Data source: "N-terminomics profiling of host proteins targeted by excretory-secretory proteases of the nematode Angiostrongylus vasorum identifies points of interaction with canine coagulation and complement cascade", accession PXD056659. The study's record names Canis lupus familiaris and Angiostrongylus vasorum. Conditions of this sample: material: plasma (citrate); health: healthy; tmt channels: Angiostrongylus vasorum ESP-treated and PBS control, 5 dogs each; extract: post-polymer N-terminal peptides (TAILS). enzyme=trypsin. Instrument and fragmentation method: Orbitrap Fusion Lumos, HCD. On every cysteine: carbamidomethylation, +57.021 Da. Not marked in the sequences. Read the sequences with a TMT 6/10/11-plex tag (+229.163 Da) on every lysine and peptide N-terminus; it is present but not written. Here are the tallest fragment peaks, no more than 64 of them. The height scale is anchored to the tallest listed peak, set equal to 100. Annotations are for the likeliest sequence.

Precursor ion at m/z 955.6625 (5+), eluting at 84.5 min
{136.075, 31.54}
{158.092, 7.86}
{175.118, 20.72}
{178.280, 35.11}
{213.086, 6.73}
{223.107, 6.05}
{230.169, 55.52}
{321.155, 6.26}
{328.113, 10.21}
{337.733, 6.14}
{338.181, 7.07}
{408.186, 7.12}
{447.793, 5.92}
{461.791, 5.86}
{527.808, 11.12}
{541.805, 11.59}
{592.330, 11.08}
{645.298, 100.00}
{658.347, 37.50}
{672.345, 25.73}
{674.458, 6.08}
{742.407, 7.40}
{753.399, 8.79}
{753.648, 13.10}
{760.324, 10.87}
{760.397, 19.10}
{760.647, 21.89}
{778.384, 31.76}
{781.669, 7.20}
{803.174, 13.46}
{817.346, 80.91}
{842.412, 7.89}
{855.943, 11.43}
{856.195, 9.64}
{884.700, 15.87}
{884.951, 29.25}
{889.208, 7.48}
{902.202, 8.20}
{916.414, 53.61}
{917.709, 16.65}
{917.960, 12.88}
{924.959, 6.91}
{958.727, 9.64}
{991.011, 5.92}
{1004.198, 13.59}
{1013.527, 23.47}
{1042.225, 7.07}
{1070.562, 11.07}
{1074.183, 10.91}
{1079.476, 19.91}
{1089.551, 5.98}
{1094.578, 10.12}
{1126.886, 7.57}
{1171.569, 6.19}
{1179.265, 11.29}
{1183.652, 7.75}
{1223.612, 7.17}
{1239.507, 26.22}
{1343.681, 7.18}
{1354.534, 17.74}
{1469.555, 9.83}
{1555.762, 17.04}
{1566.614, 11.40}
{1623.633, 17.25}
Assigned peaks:
| m/z | ion |
|---|---|
| 175.118 | y1 +R |
| 338.181 | y2 +Y |
| 645.298 | y5 +GYS |
| 760.324 | y6 +D |
| 817.346 | y7 +G |
| 916.414 | y8 +V |
| 1079.476 | y9 +Y |
| 1239.507 | y10 +C |
| 1354.534 | y11 +D |
| 1469.555 | y12 +D |
| 1566.614 | y13 +P |
| 1623.633 | y14 +G |
| 674.458 | b2 +SK |
| 337.733 | b2 2+ |
| 461.791 | b4 2+ +FT |
| 541.805 | b5 2+ +C |
| 1183.652 | b6 +T |
| 592.330 | b6 2+ |
| 1343.681 | b7 +C |
| 672.345 | b7 2+ |
| 1555.762 | b9 +PD |
| 778.384 | b9 2+ |
| 842.412 | b10 2+ +Q |
| 1094.578 | b12 2+ +FK |
| 1013.527 | b17 3+ |
| 1179.265 | b22 3+ |
| 158.092 | y1-NH3 |
| 321.155 | y2-NH3 |
| 408.186 | y3-NH3 |
| 213.086 | int PD |
| 328.113 | int PDD |
| 136.075 | immonium Y |
| 230.169 | intact tag |
Interpretation: SKFTCTCPDQFKGKFCEIGPDDCYVGDGYSYR
Confidence: near certain, 99%
Mods: only the fixed ones; Calculated mass: 4773.2783 Da; Precursor mass error: -0.5 ppm; Matched intensity: 64%; Bond coverage: 21 of 31; Observed mass: 4773.276 Da; Residues whose order the peaks leave open: S1-K2, F3-T4, P8-D9, F11-K12, G13-E17, G28-S30